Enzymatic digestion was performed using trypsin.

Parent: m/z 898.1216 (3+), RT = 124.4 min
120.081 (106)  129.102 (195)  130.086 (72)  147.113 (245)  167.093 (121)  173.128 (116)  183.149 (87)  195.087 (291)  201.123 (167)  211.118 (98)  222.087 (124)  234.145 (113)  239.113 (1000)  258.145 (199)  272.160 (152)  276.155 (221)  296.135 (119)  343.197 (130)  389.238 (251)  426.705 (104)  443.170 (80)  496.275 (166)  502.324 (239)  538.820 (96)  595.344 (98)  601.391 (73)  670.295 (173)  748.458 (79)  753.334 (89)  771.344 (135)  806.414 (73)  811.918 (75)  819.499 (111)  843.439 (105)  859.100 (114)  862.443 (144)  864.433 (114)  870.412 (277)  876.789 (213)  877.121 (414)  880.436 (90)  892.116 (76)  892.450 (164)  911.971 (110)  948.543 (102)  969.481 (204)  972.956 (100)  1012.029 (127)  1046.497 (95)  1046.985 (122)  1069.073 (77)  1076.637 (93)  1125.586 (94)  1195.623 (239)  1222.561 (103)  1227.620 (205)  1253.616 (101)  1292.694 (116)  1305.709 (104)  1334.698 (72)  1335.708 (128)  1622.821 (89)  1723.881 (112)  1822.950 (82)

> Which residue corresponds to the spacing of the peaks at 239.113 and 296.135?
The separation is 57.022, consistent with glycine (G) at residue mass 57.021.

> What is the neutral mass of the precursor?
It comes to 2691.343 Da, via (m/z − 1.00728) × 3.

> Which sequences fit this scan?
THGM[+15.9949]NITVVTSTENDKEAFVLLEK, 0.99

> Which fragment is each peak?
147.113 y1, 276.155 y2, 389.238 y3, 502.324 y4, 601.391 y5, 748.458 y6, 819.499 y7, 948.543 y8, 1076.637 y9, 538.820 y9++, 1305.709 y11, 1622.821 y14, 811.918 y14++, 1723.881 y15, 862.443 y15++, 1822.950 y16, 911.971 y16++, 1012.029 y18++, 1125.586 y20++, 1227.620 y22++, 864.433 y23+++, 239.113 b2, 296.135 b3, 443.170 b4, 222.087 b4++, 670.295 b6, 771.344 b7, 870.412 b8, 969.481 b9, 972.956 b18++, 1046.497 b19++, 129.102 y1-H2O, 130.086 y1-NH3, 258.145 y2-H2O, 1195.623 y22-CH4SO++, 753.334 b7-H2O, 806.414 b8-CH4SO, 426.705 b8-H2O++, 211.118 a2, 876.789 p-CH4SO+++, 892.116 p-H2O+++, 892.450 p-NH3+++, 167.093 internal-HG-CO, 173.128 internal-TV-CO, 195.087 internal-HG, 201.123 internal-TV, 120.081 Imm-F, 877.121 p-CH4SO+++ iso1